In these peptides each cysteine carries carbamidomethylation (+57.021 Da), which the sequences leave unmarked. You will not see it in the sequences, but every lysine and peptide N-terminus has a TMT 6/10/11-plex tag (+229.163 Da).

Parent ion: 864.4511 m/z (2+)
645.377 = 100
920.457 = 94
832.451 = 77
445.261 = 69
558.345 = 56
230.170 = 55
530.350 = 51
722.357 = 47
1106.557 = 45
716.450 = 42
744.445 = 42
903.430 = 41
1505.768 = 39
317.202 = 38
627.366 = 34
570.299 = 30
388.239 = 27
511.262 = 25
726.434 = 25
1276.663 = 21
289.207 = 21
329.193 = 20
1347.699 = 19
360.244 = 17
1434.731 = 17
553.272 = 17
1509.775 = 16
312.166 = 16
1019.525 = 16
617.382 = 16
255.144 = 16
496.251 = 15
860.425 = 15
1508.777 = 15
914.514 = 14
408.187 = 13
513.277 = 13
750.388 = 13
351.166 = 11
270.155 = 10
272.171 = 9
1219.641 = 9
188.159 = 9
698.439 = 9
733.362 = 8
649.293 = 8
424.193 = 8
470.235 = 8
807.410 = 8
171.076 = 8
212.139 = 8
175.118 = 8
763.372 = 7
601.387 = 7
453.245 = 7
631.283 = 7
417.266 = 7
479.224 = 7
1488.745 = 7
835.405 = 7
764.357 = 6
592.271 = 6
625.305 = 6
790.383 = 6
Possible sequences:
1. SAGISVP[+15.9949]GPM[+15.9949]GPSGPR 50%
2. SAGISVP[+15.9949]GP[+15.9949]MGPSGPR 25%
The site of the modification is ambiguous.
Observed mass: 1726.888 Da
Assigned peaks (first sequence):
mz,ion
175.118,y1
272.171,y2
329.193,y3
513.277,y5
570.299,y6
317.202,b1
388.239,b2
445.261,b3
558.345,b4
645.377,b5
744.445,b6
914.514,b8
255.144,y2-NH3
312.166,y3-NH3
496.251,y5-NH3
553.272,y6-NH3
750.388,y8-CH4SO
807.410,y9-CH4SO
920.457,y10-CH4SO
1019.525,y11-CH4SO
1106.557,y12-CH4SO
1219.641,y13-CH4SO
1276.663,y14-CH4SO
1347.699,y15-CH4SO
627.366,b5-H2O
726.434,b6-H2O
289.207,a1
360.244,a2
417.266,a3
530.350,a4
617.382,a5
716.450,a6
832.451,p-CH4SO^2
171.076,internal-P[+15.9949]G
230.170,tag ion

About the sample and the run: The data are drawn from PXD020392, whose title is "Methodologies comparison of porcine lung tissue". Sample: Sus scrofa domesticus. Conditions of this sample: material: lung tissue; tmt mix: control and hydrogen sulfide inhalation lung samples; fraction: fraction 4. Digestion: trypsin. Acquired on Orbitrap Fusion Lumos with HCD.